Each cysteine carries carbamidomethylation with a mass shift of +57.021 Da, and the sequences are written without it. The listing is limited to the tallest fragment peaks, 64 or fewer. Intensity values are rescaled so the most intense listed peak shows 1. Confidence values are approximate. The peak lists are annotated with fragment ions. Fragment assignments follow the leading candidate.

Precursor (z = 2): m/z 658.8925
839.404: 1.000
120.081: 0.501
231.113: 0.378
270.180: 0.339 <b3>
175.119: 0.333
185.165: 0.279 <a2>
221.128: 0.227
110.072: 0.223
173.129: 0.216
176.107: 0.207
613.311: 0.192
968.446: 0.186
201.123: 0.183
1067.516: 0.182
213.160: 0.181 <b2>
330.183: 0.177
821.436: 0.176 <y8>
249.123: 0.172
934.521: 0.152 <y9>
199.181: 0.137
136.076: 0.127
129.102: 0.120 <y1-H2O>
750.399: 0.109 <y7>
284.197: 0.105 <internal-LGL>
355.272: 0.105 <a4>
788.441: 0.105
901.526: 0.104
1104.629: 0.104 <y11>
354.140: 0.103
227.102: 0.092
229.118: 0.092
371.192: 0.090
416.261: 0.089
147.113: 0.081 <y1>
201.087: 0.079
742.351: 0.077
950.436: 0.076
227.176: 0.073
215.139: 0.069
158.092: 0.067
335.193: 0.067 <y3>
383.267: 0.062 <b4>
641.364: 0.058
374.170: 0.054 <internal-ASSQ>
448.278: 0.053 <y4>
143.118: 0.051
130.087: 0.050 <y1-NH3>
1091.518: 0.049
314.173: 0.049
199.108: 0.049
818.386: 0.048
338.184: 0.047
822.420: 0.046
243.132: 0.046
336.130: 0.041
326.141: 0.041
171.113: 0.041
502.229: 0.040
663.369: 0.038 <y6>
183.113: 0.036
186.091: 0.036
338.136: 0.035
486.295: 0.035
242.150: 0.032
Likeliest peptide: VLGLIASSQLTSK (confidence 0.99)
Modified residues: none | Explained intensity: 25% | Bond coverage: 9 of 12 | Organism: Spodoptera frugiperda | Order not fixed by the main ion series: V1-L2, S8-Q9, T11-S12

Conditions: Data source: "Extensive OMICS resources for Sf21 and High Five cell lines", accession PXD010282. Species in the dataset: Spodoptera frugiperda and Trichoplusia ni. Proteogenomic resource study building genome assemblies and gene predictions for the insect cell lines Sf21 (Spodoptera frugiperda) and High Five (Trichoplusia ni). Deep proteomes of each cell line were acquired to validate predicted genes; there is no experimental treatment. Experimental condition: strain: Sf21; material: cells; extract: tryptic peptides, high pH reversed-phase prefractionated; method: MaxQuant Andromeda peak list, HCD FTMS. Digested with trypsin. Fragment peaks have been charge-reduced to 1+ wherever their charge could be determined.